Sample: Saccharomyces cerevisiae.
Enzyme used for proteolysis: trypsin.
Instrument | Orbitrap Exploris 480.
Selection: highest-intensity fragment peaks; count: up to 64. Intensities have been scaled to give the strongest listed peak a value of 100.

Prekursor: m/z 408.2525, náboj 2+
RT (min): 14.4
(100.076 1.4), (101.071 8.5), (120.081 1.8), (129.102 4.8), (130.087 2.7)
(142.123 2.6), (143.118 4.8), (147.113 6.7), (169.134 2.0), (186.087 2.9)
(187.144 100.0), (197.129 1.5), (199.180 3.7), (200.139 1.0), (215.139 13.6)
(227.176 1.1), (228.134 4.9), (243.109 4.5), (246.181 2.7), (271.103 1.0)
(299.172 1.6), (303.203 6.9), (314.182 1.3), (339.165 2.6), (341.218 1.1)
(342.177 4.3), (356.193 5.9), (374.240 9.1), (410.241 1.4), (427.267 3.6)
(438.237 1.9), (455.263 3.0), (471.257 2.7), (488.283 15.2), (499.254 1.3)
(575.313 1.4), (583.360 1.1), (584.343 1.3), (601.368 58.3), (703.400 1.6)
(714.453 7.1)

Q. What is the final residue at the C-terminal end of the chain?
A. Residue: lysine (K).

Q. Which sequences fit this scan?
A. TLLNAGVK
ID confidence: 99%

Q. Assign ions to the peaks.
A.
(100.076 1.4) ?, (101.071 8.5) ?, (120.081 1.8) ?, (129.102 4.8) y1-H2O, (130.087 2.7) y1-NH3
(142.123 2.6) ?, (143.118 4.8) ?, (147.113 6.7) y1, (169.134 2.0) ?, (186.087 2.9) int(NA)
(187.144 100.0) a2, (197.129 1.5) b2-H2O, (199.180 3.7) int(LL-CO), (200.139 1.0) int(LN-CO), (215.139 13.6) b2
(227.176 1.1) int(LL), (228.134 4.9) int(LN), (243.109 4.5) int(NAG), (246.181 2.7) y2, (271.103 1.0) ?
(299.172 1.6) int(LNA), (303.203 6.9) y3, (314.182 1.3) ?, (339.165 2.6) ?, (341.218 1.1) int(LLN)
(342.177 4.3) int(NAGV), (356.193 5.9) int(LNAG), (374.240 9.1) y4, (410.241 1.4) ?, (427.267 3.6) ?
(438.237 1.9) ?, (455.263 3.0) ?, (471.257 2.7) y5-NH3, (488.283 15.2) y5, (499.254 1.3) ?
(575.313 1.4) ?, (583.360 1.1) ?, (584.343 1.3) y6-NH3, (601.368 58.3) y6, (703.400 1.6) ?
(714.453 7.1) y7

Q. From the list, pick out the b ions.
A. b2.

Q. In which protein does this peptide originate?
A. Replication factor C subunit 1 (RFC1, P38630), residues 386 to 393.